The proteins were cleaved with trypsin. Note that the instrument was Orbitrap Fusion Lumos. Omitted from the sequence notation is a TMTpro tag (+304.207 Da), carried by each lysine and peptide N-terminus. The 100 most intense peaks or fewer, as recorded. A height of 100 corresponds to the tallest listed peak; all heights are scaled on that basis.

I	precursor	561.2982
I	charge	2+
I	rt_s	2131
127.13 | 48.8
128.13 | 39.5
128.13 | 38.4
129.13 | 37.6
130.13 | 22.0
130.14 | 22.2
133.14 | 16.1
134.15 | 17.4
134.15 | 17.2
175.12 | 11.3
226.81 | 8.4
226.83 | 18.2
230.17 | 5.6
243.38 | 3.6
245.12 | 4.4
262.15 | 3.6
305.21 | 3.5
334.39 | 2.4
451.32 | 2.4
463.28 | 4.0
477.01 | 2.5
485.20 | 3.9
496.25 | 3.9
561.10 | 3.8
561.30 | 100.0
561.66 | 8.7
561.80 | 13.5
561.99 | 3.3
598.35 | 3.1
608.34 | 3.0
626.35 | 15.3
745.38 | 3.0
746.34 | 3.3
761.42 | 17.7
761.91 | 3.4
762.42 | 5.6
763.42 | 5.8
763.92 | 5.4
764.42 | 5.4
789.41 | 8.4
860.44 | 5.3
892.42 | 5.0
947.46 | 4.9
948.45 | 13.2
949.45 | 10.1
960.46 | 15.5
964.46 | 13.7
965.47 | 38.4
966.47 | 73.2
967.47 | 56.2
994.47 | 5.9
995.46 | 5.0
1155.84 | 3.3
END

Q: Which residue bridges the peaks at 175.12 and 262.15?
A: The distance between the peaks is 87.03, which fits the residue mass of serine (S), 87.03.

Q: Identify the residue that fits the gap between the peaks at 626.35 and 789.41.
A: Measured gap 163.06 versus residue mass 163.06: a match to tyrosine (Y).

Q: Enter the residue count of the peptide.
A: It contains 7 residues.

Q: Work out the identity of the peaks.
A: y1 175.12 | y2 262.15 | y4 496.25 | y6 746.34 | b2 463.28 | b3 626.35 | b4 789.41 | b5 860.44 | b6 947.46 | y2-NH3 245.12 | b3-H2O 608.34 | a3 598.35 | a4 761.42 | parent++ 561.30 | int(SYYA) 485.20 | whole tag 305.21 | reporter 127.13 | reporter 128.13 | reporter 128.13 | reporter 129.13 | reporter 130.13 | reporter 130.14 | reporter 133.14 | reporter 134.15 | reporter 134.15 | parent++ isotope 561.80 | a4 isotope 762.42

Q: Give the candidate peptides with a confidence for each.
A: ASYYASR
Probability correct: 0.99
Competing matches: none in contention

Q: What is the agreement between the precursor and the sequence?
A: Since the calculated m/z is 561.2992, the error works out to -1.7 ppm.